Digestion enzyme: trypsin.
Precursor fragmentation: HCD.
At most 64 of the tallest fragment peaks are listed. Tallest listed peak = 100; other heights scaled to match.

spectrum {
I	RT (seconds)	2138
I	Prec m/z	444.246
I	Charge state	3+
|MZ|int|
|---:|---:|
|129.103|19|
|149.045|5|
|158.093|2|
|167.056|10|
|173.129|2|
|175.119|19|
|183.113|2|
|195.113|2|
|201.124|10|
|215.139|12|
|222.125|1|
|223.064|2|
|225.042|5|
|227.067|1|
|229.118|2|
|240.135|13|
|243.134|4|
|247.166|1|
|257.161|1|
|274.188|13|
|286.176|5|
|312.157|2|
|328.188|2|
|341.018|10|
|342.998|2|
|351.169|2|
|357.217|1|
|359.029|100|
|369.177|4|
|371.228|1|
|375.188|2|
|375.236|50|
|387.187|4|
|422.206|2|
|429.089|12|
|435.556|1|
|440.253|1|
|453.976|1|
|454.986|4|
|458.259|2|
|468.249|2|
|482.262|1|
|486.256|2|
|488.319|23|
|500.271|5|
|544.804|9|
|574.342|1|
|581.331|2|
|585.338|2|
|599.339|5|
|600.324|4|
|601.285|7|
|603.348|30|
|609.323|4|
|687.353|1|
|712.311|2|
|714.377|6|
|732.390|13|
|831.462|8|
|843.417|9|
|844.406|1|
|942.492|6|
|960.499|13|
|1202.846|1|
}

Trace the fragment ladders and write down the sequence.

The precursor ion at m/z 444.246 carries charge 3+, so its neutral mass is 1329.716 Da.

The y-ion series, read from the C-terminus, with a start of 19.018 (water plus a proton):
y1 175.119: +156.101 = R
y2 274.188: +99.069 = V
y3 375.236: +101.048 = T
y4 488.319: +113.083 = L/I
y5 603.348: +115.029 = D
y6 732.390: +129.042 = a mass that would fit E
y7 831.462: +99.072 = V
y8 960.499: +129.037 = E
How far from the last y ion to MH+? 370.22 = an unassigned stretch

b series (read from the N-terminus; start 1.007, a proton):
b2 243.134: +242.127 = a gap consistent with E + L/I, or K + N
b3 371.228: +128.094 = K
b4 500.271: +129.043 = E
b5 599.339: +99.068 = V
b7 843.417: +244.078 = a gap consistent with D + E, or M(+15.99) + P

That gives <242.127>KEV<129.042>DLTVR; these steps do not settle the rest. Mass does not tell L from I, so L stands for either.

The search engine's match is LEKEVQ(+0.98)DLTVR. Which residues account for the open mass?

242.127 = LE (calculated 242.127)
129.042 = Q(+0.98) (calculated 129.043)
Calculated mass 1329.714 Da; observed 1329.716 Da.

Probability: 99%
Assignments: [(375.24, "y(3)"), (603.35, "y(5)"), (488.32, "y(4)"), (175.12, "y(1)"), (274.19, "y(2)"), (732.39, "y(6)"), (960.50, "y(8)"), (215.14, "a(2)"), (201.12, "int TV"), (544.80, "y(9)²⁺"), (843.42, "b(7)"), (831.46, "y(7)"), (942.49, "y(8)-H2O"), (714.38, "y(6)-H2O"), (500.27, "b(4)"), (599.34, "b(5)"), (387.19, "int EKE"), (600.32, "y(10)-H2O²⁺"), (243.13, "b(2)"), (369.18, "int EKE-H2O"), (609.32, "y(10)²⁺"), (173.13, "int TV-CO"), (229.12, "int EV"), (585.34, "y(5)-H2O"), (158.09, "y(1)-NH3"), (486.26, "int EKEV"), (581.33, "b(5)-H2O"), (183.11, "int TV-H2O"), (422.21, "b(7)²⁺"), (482.26, "b(4)-H2O"), (371.23, "b(3)"), (357.22, "int KEV"), (257.16, "y(2)-NH3")]